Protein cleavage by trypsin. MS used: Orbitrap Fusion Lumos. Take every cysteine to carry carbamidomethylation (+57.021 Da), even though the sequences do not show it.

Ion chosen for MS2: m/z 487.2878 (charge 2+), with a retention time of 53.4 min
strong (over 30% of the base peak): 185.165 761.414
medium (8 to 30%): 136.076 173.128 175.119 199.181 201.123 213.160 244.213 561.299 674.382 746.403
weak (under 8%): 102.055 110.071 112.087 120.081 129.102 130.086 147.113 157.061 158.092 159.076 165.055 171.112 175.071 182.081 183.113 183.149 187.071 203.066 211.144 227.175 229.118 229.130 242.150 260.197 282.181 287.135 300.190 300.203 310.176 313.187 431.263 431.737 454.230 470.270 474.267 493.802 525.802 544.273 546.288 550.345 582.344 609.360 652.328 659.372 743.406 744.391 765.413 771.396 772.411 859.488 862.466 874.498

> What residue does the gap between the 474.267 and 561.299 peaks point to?
Spacing 87.032 -> serine (S), residue mass 87.032.

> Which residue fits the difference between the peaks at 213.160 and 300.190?
Subtraction gives 87.030, which matches the residue mass of serine (S) (87.032).

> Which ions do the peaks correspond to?
y1 +R: 175.119
y4 +GIE: 474.267
y5 +S: 561.299
y6 +I: 674.382
y7 +S: 761.414
y8 +I: 874.498
b2 +VI: 213.160
b3 +S: 300.190
y1-NH3: 158.092
y2-NH3: 287.135
y5-NH3: 544.273
y7-H2O: 743.406
y7-NH3: 744.391
b3-H2O: 282.181
a2: 185.165
int. GI: 171.112
int. IS-CO: 173.128
int. IS-H2O: 183.113
int. IS: 201.123
Imm-E: 102.055
Imm-R-NH3: 112.087

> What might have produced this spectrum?
1. VISISGIER (prob. 0.99)